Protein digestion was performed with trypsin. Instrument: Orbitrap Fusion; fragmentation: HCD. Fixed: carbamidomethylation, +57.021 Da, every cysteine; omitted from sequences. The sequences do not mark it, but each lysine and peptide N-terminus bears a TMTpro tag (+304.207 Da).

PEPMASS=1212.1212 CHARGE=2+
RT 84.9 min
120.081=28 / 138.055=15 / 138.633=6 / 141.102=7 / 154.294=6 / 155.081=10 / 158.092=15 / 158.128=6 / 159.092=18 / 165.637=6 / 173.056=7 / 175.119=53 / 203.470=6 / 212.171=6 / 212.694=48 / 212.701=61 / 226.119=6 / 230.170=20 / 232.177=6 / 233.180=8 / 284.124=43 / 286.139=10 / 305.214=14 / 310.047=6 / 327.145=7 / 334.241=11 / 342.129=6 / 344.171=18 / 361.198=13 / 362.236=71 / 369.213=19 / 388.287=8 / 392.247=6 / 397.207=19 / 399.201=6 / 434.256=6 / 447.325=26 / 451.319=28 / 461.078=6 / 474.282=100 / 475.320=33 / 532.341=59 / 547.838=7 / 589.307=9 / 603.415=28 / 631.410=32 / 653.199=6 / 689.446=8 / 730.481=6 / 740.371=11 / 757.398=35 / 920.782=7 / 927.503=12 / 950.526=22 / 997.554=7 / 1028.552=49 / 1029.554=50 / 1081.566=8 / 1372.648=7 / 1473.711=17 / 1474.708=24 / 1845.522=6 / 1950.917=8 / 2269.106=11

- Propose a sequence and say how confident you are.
  GIGVFGDMAQDTGIPADIWR
Confidence in the match: confident, 99%

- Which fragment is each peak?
  474.282 = y3, 362.236 = b1, 532.341 = b3, 175.119 = y1, 1029.554 = y9 iso1, 1028.552 = y9, 284.124 = PAD internal, 757.398 = y6, 475.320 = b2, 631.410 = b4, 120.081 = immonium F, 603.415 = a4, 447.325 = a2, 1474.708 = y13 iso1, 950.526 = b7, 369.213 = TGIP internal, 397.207 = IPAD internal, 344.171 = y2-NH3, 159.092 = immonium W, 1473.711 = y13, 158.092 = y1-NH3, 305.214 = tag ion, 361.198 = y2, 927.503 = y8, 740.371 = y6-NH3, 334.241 = a1, 589.307 = y4, 1081.566 = b8, 173.056 = GD internal